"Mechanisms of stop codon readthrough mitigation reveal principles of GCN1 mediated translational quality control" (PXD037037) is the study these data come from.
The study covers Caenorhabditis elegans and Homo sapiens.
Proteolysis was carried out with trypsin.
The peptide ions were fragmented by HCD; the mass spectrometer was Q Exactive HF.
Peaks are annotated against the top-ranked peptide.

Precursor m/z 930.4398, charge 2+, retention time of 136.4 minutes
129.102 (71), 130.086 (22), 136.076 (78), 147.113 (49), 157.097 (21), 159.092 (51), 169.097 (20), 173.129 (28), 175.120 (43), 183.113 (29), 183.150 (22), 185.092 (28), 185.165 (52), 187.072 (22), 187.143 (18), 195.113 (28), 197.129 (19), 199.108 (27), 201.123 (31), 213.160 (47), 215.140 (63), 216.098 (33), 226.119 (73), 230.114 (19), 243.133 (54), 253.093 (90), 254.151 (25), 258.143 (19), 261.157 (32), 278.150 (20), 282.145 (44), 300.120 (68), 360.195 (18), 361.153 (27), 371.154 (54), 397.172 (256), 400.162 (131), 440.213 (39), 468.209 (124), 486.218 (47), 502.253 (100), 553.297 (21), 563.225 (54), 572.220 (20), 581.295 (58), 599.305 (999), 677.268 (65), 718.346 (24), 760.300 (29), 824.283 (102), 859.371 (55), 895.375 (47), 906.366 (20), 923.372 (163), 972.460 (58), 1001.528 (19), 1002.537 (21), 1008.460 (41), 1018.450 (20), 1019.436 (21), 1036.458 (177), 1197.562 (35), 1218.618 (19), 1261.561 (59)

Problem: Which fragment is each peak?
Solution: 502.253 is y5, 599.305 is y6, 253.093 is b2, 400.162 is b3, 563.225 is b4, 677.268 is b5, 923.372 is b7, 1036.458 is b8, 1261.561 is b10, 581.295 is y6-H2O, 760.300 is b6-CH4SO, 859.371 is b7-CH4SO, 972.460 is b8-CH4SO, 1018.450 is b8-H2O, 1019.436 is b8-NH3, 1197.562 is b10-CH4SO, 895.375 is a7, 1008.460 is a8, 157.097 is internal-PS-CO, 185.092 is internal-PS, 185.165 is internal-VL-CO, 187.072 is internal-DA, 195.113 is internal-PP, 213.160 is internal-VL, 226.119 is internal-PQ, 282.145 is internal-PPS, 300.120 is internal-PSD, 360.195 is internal-M(+15.99)VL, 361.153 is internal-NM(+15.99)V, 371.154 is internal-PSDA, 397.172 is internal-PPSD, 468.209 is internal-PPSDA, 572.220 is internal-FYNM(+15.99), 136.076 is imm(Y)

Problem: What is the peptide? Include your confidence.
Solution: DHFYNM(+15.99)VLPQPPSDAI [very high]

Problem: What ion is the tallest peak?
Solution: The peak at m/z 599.305 is the ion y6, which here means the last 6 residues (PPSDAI), charge 1+.

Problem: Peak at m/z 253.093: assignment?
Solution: The peak at m/z 253.093 comes from b2, that is, the first 2 residues (DH), charge 1+.

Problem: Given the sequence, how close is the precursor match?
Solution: m/z calculated: 930.4353. Resulting error: +4.9 ppm.

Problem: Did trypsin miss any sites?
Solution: The peptide contains none.